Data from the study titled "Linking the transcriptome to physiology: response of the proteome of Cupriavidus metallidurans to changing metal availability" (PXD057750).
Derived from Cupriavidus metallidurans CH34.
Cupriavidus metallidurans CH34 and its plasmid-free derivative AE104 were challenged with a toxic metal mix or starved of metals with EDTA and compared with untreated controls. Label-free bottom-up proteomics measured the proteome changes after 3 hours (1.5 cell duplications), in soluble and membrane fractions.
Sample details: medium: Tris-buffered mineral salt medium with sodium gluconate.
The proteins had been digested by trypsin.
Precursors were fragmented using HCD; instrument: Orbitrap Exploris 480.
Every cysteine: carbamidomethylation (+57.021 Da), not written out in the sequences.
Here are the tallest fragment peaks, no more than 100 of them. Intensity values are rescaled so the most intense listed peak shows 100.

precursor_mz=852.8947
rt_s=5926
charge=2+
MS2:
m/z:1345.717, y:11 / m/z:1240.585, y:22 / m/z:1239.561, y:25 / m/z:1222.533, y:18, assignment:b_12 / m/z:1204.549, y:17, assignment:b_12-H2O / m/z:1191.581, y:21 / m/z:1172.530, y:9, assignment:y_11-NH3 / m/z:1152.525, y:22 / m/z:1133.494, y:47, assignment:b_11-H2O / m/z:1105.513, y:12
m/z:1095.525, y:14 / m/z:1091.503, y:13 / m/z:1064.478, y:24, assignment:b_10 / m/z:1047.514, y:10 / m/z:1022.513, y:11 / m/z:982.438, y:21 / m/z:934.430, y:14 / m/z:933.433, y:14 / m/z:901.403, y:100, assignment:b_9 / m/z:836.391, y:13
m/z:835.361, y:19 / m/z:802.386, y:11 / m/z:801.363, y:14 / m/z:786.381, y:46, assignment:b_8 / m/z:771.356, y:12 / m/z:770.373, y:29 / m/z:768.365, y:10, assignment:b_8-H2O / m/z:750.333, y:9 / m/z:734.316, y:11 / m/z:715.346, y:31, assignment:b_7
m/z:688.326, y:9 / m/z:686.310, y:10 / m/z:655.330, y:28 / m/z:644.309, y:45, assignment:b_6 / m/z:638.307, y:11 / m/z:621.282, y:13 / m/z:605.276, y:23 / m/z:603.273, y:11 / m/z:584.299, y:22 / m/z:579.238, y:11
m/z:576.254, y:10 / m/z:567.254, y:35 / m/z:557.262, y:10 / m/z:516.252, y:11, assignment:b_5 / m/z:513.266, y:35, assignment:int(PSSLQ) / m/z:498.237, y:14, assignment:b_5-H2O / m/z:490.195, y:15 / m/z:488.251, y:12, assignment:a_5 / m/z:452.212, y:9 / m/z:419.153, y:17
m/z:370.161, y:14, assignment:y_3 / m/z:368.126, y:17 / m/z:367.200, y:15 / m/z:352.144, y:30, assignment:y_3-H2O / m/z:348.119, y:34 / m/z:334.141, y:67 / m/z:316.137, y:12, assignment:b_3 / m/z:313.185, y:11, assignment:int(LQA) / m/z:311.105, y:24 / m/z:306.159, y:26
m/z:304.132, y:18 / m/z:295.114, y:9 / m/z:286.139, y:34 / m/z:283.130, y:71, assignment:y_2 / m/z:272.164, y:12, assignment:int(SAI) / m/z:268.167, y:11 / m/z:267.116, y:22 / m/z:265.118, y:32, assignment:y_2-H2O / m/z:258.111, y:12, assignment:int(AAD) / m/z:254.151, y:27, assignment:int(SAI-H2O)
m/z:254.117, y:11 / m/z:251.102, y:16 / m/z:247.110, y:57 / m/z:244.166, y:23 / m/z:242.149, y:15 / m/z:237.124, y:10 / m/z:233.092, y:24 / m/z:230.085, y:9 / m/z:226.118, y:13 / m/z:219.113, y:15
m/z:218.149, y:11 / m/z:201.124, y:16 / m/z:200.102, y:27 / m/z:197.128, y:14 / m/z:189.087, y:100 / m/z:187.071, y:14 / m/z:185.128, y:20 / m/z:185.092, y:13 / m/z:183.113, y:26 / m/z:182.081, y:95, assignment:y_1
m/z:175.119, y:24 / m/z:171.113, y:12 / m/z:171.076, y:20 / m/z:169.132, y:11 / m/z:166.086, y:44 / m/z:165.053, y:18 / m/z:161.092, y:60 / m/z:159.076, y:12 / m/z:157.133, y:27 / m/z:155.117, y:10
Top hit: MPSSLQAADYSAISTY
Confidence: secure, 99%
Mods: none; Error: +2.1 ppm; Source protein: ABC-type transporter, periplasmic component (Rmet_3518, Q1LHI6); Residues: 301-316; Species: Cupriavidus metallidurans; Observed mass: 1703.775 Da; Termini: one end was not made by the enzyme; Order not shown by the fragments: M1-S3, S4-L5, S11-A12